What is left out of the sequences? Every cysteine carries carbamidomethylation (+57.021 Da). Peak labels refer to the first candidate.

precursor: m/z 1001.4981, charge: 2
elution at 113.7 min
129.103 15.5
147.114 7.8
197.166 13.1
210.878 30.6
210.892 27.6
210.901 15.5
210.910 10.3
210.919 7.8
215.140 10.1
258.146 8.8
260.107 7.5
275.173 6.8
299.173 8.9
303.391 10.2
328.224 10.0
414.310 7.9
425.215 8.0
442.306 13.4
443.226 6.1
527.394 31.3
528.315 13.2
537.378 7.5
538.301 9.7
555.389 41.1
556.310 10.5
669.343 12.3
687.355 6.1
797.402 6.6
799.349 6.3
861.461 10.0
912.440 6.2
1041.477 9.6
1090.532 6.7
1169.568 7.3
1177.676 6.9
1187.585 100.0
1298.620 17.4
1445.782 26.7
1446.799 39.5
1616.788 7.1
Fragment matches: 147.114: y1 +K | 861.461: y7 | 1090.532: y10 +GGD | 1187.585: y11 +P | 1616.788: y15 | 443.226: b6 | 556.310: b7 +L | 687.355: b8 +M | 129.103: y1-H2O | 258.146: y2-H2O | 1169.568: y11-H2O | 1298.620: y12-NH3 | 425.215: b6-H2O | 538.301: b7-H2O | 669.343: b8-H2O | 797.402: b9-H2O | 528.315: a7
Plausible peptides:
#1 AGGSLGLMQPGGDTEELLEK (high)
PTMs: none | Molecular formula: C84H140N22O32S | Calculated monoisotopic mass: 2000.9725 Da | Matched intensity: 42% | Backbone bonds with an ion: 8 of 19 | Observed mass: 2000.982 Da | Order taken from the database: A1-L5, G11-D13, T14-E19

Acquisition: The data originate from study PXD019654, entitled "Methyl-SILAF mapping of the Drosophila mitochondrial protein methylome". The sample material stems from Drosophila melanogaster. Protein cleavage by trypsin. How were the ions fragmented? By HCD.